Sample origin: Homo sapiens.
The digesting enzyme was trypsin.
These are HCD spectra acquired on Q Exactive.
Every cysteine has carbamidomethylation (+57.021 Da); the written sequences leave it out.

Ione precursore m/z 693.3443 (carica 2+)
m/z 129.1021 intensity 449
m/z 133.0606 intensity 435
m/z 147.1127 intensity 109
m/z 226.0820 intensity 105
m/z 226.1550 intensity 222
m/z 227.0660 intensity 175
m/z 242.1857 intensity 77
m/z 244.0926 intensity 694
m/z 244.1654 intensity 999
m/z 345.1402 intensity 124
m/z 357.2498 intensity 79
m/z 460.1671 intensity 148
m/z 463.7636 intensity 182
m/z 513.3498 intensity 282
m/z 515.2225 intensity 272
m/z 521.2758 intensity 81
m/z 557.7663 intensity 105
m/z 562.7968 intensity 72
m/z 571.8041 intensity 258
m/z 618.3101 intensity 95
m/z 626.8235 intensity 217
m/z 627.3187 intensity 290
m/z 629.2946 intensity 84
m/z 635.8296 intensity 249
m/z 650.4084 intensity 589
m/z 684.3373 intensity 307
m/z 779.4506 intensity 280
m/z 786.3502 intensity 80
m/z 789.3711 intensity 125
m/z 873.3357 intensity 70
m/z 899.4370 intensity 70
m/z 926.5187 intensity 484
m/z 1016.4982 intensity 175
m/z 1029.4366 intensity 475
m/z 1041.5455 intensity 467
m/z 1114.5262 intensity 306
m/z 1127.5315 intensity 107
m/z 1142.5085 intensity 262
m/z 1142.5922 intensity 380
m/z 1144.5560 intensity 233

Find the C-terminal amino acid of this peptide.
K, that is, lysine.

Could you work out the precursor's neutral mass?
1384.674 Da, the result of (m/z minus 1.00728) times 2.

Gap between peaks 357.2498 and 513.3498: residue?
The step is 156.1000; arginine (R) has residue mass 156.1011 and matches it.

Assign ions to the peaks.
147.1127 (y1); 244.1654 (y2); 357.2498 (y3); 513.3498 (y4); 650.4084 (y5); 779.4506 (y6); 926.5187 (y7); 463.7636 (y7^2+); 1041.5455 (y8); 521.2758 (y8^2+); 1142.5922 (y9); 571.8041 (y9^2+); 635.8296 (y10^2+); 244.0926 (b2); 345.1402 (b3); 460.1671 (b4); 873.3357 (b7); 1029.4366 (b8); 515.2225 (b8^2+); 129.1021 (y1-H2O); 226.1550 (y2-H2O); 562.7968 (y9-H2O^2+); 626.8235 (y10-H2O^2+); 627.3187 (y10-NH3^2+); 226.0820 (b2-H2O); 227.0660 (b2-NH3); 684.3373 (p-H2O^2+)

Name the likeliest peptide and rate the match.
#1 DQTDFEHRIPK (confidence 99%)

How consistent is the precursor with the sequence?
The theoretical value, m/z 693.3440, yields a relative error of +0.4 ppm.

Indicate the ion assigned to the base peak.
m/z 244.1654 is labelled y2, which refers to the last 2 residues (PK), charge 1+.

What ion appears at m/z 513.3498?
The ion at m/z 513.3498 is y4, corresponding to the last 4 residues (RIPK), charge 1+.

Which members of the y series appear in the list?
y1, y2, y3, y4, y5, y6, y7, y8, y9 and y10.